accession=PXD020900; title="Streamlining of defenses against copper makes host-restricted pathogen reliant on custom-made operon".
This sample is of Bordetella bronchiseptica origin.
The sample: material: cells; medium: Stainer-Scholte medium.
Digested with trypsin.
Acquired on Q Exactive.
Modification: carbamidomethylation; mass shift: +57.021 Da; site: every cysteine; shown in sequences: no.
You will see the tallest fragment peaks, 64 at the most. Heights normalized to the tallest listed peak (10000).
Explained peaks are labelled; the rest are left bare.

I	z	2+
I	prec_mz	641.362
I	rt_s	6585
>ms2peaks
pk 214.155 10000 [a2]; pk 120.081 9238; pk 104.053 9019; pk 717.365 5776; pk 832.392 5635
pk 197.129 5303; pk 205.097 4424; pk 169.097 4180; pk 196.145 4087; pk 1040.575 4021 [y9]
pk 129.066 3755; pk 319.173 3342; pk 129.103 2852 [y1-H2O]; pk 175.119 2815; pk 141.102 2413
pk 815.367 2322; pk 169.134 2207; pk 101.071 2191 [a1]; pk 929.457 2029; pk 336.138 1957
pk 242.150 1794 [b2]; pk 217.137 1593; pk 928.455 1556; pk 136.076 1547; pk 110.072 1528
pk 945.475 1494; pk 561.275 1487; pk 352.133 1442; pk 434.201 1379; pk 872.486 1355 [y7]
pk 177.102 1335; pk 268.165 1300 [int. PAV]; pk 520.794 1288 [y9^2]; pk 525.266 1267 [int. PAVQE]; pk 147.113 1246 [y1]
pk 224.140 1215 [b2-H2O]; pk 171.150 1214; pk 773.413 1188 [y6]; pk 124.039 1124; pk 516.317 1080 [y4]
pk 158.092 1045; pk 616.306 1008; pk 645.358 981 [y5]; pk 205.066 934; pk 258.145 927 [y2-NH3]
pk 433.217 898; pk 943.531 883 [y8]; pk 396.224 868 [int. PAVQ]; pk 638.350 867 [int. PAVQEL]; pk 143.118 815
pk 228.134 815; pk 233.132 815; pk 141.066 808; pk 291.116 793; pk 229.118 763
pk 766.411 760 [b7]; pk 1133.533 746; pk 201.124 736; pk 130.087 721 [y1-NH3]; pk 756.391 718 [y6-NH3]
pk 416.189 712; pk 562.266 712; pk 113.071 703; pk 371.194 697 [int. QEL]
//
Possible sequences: {"QIPAVQELQQK": "99%"}
PTMs: none | Chemical formula: C56H96N16O18 | Calculated mass: 1280.7089 Da | Backbone bonds with an ion: 7 of 10 | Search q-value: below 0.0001 | From protein: RNA polymerase sigma factor RpoD (rpoD, A0A0H3LP30) | Species: Bordetella bronchiseptica | Precursor neutral mass: 1280.709 Da | Residues whose order the peaks leave open: Q1-I2, L8-Q10